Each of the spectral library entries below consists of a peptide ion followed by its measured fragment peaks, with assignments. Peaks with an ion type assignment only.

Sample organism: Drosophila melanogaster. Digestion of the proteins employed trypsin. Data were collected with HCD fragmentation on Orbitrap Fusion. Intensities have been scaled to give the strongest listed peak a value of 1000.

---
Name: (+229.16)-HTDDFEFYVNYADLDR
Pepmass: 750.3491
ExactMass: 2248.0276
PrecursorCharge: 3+
mass_to_charge: [698.331, 120.081, 974.442, 136.076, 349.669, 866.401, 175.119, 403.230, 487.724, 965.469, 845.399, 589.294, 1121.510, 583.304, 752.357, 367.229, 230.170, 946.447, 423.203, 849.374, 1129.535, 518.257, 1128.532, 1093.515, 292.155, 235.144, 250.119, 273.119, 340.664, 283.143, 817.405, 561.259, 278.113, 468.277, 277.118, 350.135, 214.119, 1276.604, 377.182, 235.108, 158.092, 339.234, 290.146, 386.203, 1275.601, 680.320, 1285.577, 478.719, 501.230, 464.178, 311.139, 1284.574, 1257.582, 229.118, 956.431, 201.123, 349.151, 263.139, 1256.578]
intensity: [1000, 878, 804, 712, 603, 556, 504, 466, 358, 327, 325, 277, 263, 258, 257, 232, 202, 185, 173, 148, 146, 145, 145, 126, 118, 104, 103, 101, 97, 93, 91, 81, 79, 75, 74, 72, 69, 66, 64, 60, 58, 58, 57, 52, 51, 47, 47, 46, 45, 45, 42, 38, 38, 38, 36, 34, 33, 32, 31]
ion: ["b4", "imm F", "b6", "imm Y", "b4 2+", "y7", "y1", "y3", "b6 2+", "y8", "b5", "y5", "b7", "b3", "y6", "b1", "whole tag", "a6", "b5 2+", "y7-NH3", "y9 13C", "y4", "y9", "a7", "b3 2+", "YV-CO internal", "NY-CO internal", "y2-NH3", "b4-H2O 2+", "FY-CO internal", "a5", "b7 2+", "NY internal", "b2", "FE internal", "YAD internal", "VN internal", "y10 13C", "YVN internal", "YA internal", "y1-NH3", "a1", "y2", "y3-NH3", "y10", "b4-H2O", "b8 13C", "b6-H2O 2+", "y4-NH3", "NYAD internal", "FY internal", "b8", "y10-H2O", "DL internal", "b6-H2O", "DL-CO internal", "NYA internal", "YV internal", "a8"]
Confidence: 99%

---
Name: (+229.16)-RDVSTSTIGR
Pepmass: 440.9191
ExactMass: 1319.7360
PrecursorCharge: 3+
mass_to_charge: [175.119, 484.272, 251.153, 533.305, 230.170, 158.093, 446.273, 345.225, 634.353, 583.341, 232.141, 721.385, 215.114, 479.762, 670.373, 488.767, 193.640, 438.244, 820.454, 328.198, 935.482, 157.109]
intensity: [1000, 245, 196, 171, 148, 133, 107, 85, 82, 80, 70, 67, 61, 55, 53, 48, 47, 47, 41, 29, 22, 22]
ion: ["y1", "b2-NH3", "b2 2+", "y5", "whole tag", "y1-NH3", "y4", "y3", "y6", "b3-NH3", "y2", "y7", "y2-NH3", "b7-H2O 2+", "b4-NH3", "b7 2+", "b1 2+", "b6 2+", "y8", "y3-NH3", "y9", "y1-H2O"]
Confidence: 99%

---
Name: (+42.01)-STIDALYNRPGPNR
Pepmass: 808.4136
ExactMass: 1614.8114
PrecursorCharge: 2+
mass_to_charge: [579.312, 540.288, 956.469, 213.087, 1255.617, 459.208, 175.119, 793.406, 330.166, 523.262, 530.245, 1069.553, 1140.590, 344.181, 326.171, 799.905, 441.198, 300.155, 187.144, 799.409, 136.076, 679.363, 570.798, 231.097, 316.186, 1076.537, 1230.621, 369.188, 229.118, 272.135, 215.139, 443.236, 366.177, 1441.708, 543.793, 386.214, 1368.701, 487.251, 1048.542, 636.825, 643.329]
intensity: [1000, 709, 485, 418, 326, 318, 296, 254, 245, 239, 229, 222, 207, 191, 146, 141, 122, 118, 113, 105, 92, 92, 86, 84, 80, 68, 65, 63, 56, 55, 54, 53, 52, 52, 52, 51, 49, 48, 48, 46, 45]
ion: ["y10 2+", "y5", "y8-NH3", "b2-H2O", "y11-NH3", "b4", "y1", "y7-NH3", "TID internal", "y5-NH3", "b5", "y9-NH3", "y10-NH3", "b3", "b3-H2O", "precursor-NH3 2+", "b4-H2O", "IDA internal", "TI-CO internal", "precursor-H2O 2+", "imm Y", "y6-NH3", "y10-NH3 2+", "b2", "a3", "b9", "b11", "y3-NH3", "ID internal", "y2-NH3", "TI internal", "y4", "PGPN internal", "b13", "y9 2+", "y3", "y12-NH3", "y8 2+", "a9", "y11 2+", "b6"]
Confidence: 99%

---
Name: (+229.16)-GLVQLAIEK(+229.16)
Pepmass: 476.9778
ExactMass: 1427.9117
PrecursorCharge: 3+
mass_to_charge: [627.402, 505.318, 499.343, 400.275, 618.402, 376.275, 740.486, 689.439, 230.170, 811.523, 599.407, 372.280, 487.307, 471.348, 157.133, 287.191, 712.491, 802.523, 185.128, 723.459, 244.157, 783.529, 794.496]
intensity: [1000, 721, 708, 448, 444, 425, 220, 198, 182, 145, 103, 93, 85, 80, 71, 56, 51, 46, 25, 21, 16, 14, 14]
ion: ["b4", "y2", "b3", "b2", "y3", "y1", "b5", "y4", "whole tag", "b6", "a4", "a2", "y2-H2O", "a3", "LA-CO internal", "b1", "a5", "y5", "LA internal", "b5-NH3", "y2-H2O 2+", "a6", "b6-NH3"]
Confidence: 99%